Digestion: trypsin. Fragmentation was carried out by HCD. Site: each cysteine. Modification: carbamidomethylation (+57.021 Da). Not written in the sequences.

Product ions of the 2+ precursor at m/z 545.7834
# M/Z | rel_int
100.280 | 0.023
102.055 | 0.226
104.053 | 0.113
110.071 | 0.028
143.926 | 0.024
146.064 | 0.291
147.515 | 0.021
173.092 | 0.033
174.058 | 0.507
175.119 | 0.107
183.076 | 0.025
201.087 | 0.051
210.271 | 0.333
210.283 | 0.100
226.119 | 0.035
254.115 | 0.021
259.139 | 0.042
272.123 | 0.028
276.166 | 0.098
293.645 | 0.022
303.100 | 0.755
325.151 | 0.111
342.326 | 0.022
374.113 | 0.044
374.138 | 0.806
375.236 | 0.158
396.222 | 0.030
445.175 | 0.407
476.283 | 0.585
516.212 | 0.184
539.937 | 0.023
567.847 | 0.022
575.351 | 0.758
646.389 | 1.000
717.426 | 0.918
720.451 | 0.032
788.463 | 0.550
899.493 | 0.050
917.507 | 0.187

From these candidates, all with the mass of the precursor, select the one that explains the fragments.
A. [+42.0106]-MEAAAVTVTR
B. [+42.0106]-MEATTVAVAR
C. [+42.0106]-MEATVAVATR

Option A.

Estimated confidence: near certain
Identified fragments: 102.055 = immonium E, 104.053 = immonium M, 146.064 = a1, 173.092 = EA-28 internal, 174.058 = b1, 175.119 = y1, 183.076 = EA-18 internal, 201.087 = EA internal, 254.115 = EAA-18 internal, 259.139 = y2-17, 272.123 = EAA internal, 276.166 = y2, 303.100 = b2, 374.138 = b3, 375.236 = y3, 445.175 = b4, 476.283 = y4, 516.212 = b5, 575.351 = y5, 646.389 = y6, 717.426 = y7, 788.463 = y8, 899.493 = y9-18, 917.507 = y9